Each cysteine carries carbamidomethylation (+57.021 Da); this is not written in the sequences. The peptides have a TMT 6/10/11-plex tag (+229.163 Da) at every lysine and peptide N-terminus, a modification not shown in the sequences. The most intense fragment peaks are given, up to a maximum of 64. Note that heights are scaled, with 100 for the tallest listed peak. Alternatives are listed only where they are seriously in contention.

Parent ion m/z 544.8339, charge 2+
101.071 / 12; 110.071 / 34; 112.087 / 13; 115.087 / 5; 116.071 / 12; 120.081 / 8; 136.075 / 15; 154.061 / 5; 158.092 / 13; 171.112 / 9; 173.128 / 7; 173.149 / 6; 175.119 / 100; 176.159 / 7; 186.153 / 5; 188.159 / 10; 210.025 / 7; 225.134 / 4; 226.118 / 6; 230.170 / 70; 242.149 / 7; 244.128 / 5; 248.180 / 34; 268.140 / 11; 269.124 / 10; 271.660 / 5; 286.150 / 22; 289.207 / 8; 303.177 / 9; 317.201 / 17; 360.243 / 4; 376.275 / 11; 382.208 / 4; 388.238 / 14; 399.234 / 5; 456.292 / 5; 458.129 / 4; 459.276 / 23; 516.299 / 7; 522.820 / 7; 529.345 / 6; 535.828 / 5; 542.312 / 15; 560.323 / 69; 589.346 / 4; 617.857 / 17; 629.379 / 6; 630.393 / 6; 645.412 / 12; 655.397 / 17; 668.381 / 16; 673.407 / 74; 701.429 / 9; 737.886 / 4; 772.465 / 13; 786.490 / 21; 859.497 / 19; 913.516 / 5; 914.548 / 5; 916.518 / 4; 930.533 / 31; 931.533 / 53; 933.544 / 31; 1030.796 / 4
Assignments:
ion	m/z
y1 +R	175.119
y2 +Q	303.177
y4 +LI	529.345
y5 +T	630.393
y6 +A	701.429
y7 +A	772.465
b1 +S	317.201
b2 +A	388.238
b3 +A	459.276
b4 +T	560.323
b5 +L	673.407
b6 +I	786.490
b7 +Q	914.548
y1-NH3	158.092
y2-NH3	286.150
y3-NH3	399.234
b4-H2O	542.312
b5-H2O	655.397
a1	289.207
a2	360.243
a5	645.412
p-H2O++	535.828
internal AAT-H2O	226.118
internal IQ	242.149
internal AAT	244.128
imm Q	101.071
imm R-NH3	112.087
whole tag	230.170
First choice: SAATLIQR (prob. 99%)
Mods: only the fixed ones; Precursor error: -1.8 ppm; Matched intensity: 58%; Precursor neutral mass: 1087.653 Da; Order not fixed by the main ion series: none

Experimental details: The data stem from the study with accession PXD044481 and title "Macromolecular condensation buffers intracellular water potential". Origin (species): Mus musculus. Primary mouse lung fibroblasts were adapted for two weeks to different temperatures and medium osmolarities to study proteome and phosphoproteome adaptation to changes in water potential. Ten samples (five conditions in duplicate) were TMT-labelled, pooled and fractionated. Recorded for this sample: material: primary lung fibroblasts; tmt channels: control, hypoosmotic, hyperosmotic, low temperature, high temperature (duplicates) mixed in one run. Digested with trypsin. MS instrument: Q Exactive | fragmentation: HCD.